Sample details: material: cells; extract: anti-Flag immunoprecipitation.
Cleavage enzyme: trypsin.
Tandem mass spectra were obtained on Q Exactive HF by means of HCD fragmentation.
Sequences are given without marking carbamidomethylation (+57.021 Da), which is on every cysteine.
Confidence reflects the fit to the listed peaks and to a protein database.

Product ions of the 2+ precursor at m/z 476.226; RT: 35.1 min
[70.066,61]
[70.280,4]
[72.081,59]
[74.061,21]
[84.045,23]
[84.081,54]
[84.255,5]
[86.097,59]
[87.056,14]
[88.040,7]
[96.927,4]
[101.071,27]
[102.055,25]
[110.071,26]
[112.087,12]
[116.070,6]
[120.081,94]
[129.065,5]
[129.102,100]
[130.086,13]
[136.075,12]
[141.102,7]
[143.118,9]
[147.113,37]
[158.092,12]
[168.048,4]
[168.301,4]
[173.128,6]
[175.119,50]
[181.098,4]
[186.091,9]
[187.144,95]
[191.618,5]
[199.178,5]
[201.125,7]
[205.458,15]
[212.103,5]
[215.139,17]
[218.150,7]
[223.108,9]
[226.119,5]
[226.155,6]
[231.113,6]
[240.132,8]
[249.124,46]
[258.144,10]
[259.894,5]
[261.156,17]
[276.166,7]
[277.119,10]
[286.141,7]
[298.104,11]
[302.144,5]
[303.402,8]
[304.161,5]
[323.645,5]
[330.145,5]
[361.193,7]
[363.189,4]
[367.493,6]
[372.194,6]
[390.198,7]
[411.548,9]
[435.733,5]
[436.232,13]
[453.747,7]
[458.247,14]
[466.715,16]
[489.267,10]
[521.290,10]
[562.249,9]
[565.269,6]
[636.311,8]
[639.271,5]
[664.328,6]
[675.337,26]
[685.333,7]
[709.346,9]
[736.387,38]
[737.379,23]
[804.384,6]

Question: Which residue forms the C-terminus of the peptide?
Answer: Lysine (K)

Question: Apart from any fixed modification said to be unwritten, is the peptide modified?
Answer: No reportable modification.

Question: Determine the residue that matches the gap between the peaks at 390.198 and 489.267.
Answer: Between the peaks lies a gap of 99.069, matching valine (V), for which the residue mass is 99.068.

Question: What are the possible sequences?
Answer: FEGEVENK
Est. probability: 0.99

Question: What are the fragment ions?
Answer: y1-H2O at 129.102 | immonium F at 120.081 | immonium V at 72.081 | immonium K-NH3 at 84.081 | a2 at 249.124 | y1 at 147.113 | y6 at 675.337 | immonium E at 102.055 | immonium E-H2O at 84.045 | y2 at 261.156 | immonium N at 87.056 | y1-NH3 at 130.086 | y4 at 489.267 | b2 at 277.119 | b5 at 562.249 | y3 at 390.198 | internal GEV at 286.141 | y7 at 804.384

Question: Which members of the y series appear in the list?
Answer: y1, y2, y3, y4, y6 and y7.

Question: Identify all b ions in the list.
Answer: b2 and b5.

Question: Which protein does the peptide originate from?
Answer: A-kinase anchor protein 17A (AKAP17A, Q02040), residues 79 to 86.